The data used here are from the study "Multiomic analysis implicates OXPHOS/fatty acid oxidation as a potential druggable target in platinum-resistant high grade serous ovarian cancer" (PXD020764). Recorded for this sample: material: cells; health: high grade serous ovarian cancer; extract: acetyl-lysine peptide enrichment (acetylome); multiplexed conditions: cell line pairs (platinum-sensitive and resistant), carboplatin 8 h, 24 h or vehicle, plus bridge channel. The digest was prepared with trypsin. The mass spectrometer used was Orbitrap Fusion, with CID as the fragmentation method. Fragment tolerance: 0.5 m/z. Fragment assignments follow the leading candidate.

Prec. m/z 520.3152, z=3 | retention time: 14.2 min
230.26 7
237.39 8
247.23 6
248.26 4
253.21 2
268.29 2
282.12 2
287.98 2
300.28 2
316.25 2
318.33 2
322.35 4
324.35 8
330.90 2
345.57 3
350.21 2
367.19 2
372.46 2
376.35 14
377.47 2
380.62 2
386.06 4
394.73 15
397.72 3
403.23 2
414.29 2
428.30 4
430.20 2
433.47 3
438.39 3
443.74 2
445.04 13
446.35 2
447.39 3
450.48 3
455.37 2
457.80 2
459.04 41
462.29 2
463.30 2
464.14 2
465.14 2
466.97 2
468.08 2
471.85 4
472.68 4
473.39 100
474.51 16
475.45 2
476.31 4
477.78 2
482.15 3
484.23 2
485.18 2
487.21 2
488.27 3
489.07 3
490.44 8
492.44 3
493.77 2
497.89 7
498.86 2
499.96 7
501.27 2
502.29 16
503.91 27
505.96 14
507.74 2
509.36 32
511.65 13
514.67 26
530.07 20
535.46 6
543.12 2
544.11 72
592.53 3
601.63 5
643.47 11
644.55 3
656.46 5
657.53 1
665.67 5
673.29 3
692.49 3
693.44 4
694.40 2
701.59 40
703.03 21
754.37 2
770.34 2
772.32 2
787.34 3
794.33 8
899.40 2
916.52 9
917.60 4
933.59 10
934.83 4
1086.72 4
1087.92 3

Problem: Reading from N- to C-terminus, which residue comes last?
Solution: Lysine [K].

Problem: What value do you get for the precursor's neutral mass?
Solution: 1557.924 Da, obtained as 3 × (m/z − 1.00728).

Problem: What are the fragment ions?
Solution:
376.35	y1
643.47	y3
394.73	b5^2
916.52	b6
459.04	b6^2
592.53	b8^2
473.39	y2 or b2
544.11	y7^2 or b7^2
514.67	p-H2O^3
377.47	y1 13C
644.55	y3 13C
917.60	b6 13C

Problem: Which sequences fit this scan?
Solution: [TMT6plex]-RSTVNEK[Acetyl]PK[TMT6plex]
Match confidence: secure, 99%